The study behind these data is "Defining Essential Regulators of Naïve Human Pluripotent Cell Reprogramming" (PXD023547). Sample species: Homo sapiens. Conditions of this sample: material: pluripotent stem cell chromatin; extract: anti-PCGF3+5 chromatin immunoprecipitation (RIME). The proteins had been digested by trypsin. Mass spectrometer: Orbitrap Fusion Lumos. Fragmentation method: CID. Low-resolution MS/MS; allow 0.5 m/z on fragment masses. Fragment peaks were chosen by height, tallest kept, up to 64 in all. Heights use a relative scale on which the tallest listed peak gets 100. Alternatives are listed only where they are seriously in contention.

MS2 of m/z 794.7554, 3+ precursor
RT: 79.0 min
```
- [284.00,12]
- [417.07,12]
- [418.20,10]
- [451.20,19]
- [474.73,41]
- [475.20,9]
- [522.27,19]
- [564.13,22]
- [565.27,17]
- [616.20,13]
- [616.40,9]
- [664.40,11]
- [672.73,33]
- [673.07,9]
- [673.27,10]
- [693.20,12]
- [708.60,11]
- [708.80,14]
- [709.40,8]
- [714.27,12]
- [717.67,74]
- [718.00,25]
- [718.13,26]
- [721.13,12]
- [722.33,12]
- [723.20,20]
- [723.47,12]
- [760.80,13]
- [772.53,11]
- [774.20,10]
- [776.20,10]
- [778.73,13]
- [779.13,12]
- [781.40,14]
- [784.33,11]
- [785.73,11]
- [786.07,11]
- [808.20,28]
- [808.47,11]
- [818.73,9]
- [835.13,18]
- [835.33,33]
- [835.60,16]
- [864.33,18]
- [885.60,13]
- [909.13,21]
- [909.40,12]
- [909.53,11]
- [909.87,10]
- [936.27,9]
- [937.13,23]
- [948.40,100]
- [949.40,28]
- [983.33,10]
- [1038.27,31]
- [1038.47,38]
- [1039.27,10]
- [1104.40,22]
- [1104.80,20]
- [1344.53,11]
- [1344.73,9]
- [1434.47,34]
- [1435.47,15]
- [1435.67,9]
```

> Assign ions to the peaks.
417.07 = y2 +K[+114.0317]R | 564.13 = y3 +F | 693.20 = y4 +E | 808.20 = y5 +D | 937.13 = y6 +E | 1038.47 = y7 +T | 1434.47 = y11 | 717.67 = y11²⁺ | 774.20 = y12²⁺ +L | 909.40 = y15²⁺ +VGN | 835.33 = b5 | 948.40 = b6 +L | 474.73 = b6²⁺ | 616.20 = b9²⁺ +PAD | 1344.53 = b10 +I | 672.73 = b10²⁺ | 723.20 = b11²⁺ +T | 1104.40 = b16²⁺ | 708.80 = y11-H2O²⁺ | 714.27 = b11-H2O²⁺ | 778.73 = b12-H2O²⁺ | 983.33 = b15²⁺ or y16²⁺ | 949.40 = b6 M+1 | 1039.27 = y7 M+1 | 1435.47 = y11 M+1

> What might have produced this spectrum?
{"[+304.2071]-LFVGNLPADITEDEFK[+114.0317]R": "very likely"}

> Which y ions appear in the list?
y2, y3, y4, y5, y6, y7, y11, y12 and y15.

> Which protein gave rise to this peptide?
Splicing factor, proline- and glutamine-rich (SFPQ, P23246), residues 299 to 315.